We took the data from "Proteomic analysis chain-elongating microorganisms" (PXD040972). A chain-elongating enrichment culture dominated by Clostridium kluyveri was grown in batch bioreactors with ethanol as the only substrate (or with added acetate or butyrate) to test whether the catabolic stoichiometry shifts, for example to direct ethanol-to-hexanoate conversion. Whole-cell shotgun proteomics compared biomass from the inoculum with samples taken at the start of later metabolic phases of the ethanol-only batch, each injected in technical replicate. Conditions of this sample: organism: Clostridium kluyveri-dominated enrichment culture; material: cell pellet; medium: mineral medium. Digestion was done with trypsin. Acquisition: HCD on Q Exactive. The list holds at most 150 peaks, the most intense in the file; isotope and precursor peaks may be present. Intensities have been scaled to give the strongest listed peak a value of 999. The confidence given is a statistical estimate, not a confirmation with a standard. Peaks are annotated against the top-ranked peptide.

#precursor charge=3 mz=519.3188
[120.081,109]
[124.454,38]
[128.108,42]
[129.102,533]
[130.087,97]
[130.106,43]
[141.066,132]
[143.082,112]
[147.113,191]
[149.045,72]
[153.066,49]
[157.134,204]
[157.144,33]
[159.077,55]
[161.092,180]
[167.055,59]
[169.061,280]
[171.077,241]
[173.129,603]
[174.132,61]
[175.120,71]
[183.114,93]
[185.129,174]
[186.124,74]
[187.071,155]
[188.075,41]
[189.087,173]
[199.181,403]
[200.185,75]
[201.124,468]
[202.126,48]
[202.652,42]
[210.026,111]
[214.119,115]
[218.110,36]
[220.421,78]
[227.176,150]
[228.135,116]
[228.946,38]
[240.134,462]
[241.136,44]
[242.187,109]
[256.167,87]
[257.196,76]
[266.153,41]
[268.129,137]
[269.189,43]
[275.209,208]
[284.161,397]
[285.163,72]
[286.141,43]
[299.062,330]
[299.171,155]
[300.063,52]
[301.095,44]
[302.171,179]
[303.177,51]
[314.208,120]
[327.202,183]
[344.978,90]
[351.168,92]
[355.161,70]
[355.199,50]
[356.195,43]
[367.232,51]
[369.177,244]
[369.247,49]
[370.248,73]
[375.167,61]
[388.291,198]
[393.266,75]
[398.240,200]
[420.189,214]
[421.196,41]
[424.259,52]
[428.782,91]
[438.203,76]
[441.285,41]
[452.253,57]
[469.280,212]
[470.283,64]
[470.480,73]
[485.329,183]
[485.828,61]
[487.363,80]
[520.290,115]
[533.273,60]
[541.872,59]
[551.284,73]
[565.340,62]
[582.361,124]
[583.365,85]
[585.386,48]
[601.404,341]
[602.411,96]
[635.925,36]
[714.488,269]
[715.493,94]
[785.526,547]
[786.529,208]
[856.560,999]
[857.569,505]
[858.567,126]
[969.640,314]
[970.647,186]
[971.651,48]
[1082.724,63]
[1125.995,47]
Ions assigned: 147.11 -> y1 +K; 275.21 -> y2 +K; 388.29 -> y3 +L; 487.36 -> y4 +V; 601.40 -> y5 +N; 714.49 -> y6 +I; 785.53 -> y7 +A; 393.27 -> y7++; 856.56 -> y8 +A; 428.78 -> y8++; 969.64 -> y9 +I; 485.33 -> y9++; 1082.72 -> y10 +L; 541.87 -> y10++; 585.39 -> y11++ +S; 187.07 -> b2 +EG; 286.14 -> b3 +V; 129.10 -> y1-H2O; 130.09 -> y1-NH3; 257.20 -> y2-H2O; 169.06 -> b2-H2O; 268.13 -> b3-H2O; 369.18 -> b4-H2O; 159.08 -> a2; 256.17 -> int IAA; 284.16 -> int TSL-H2O; 299.17 -> int AIN; 302.17 -> int TSL; 314.21 -> int SLI; 327.20 -> int INV; 398.24 -> int AINV; 130.11 -> y1-H2O isotope; 188.08 -> b2 isotope; 285.16 -> int TSL-H2O isotope; 303.18 -> int TSL isotope; 485.83 -> y9++ isotope; 602.41 -> y5 isotope; 715.49 -> y6 isotope; 786.53 -> y7 isotope; 857.57 -> y8 isotope; 858.57 -> y8 2nd isotope; 970.65 -> y9 isotope; 971.65 -> y9 2nd isotope
ID: EGVTSLIAAINVLKK (confidence 99%)
Chemical formula: C70H126N18O21; Share of listed intensity explained: 53%; Bond coverage: 13 of 14; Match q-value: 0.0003; Precursor neutral mass: 1554.935 Da; Stretches of unproven order: E1-G2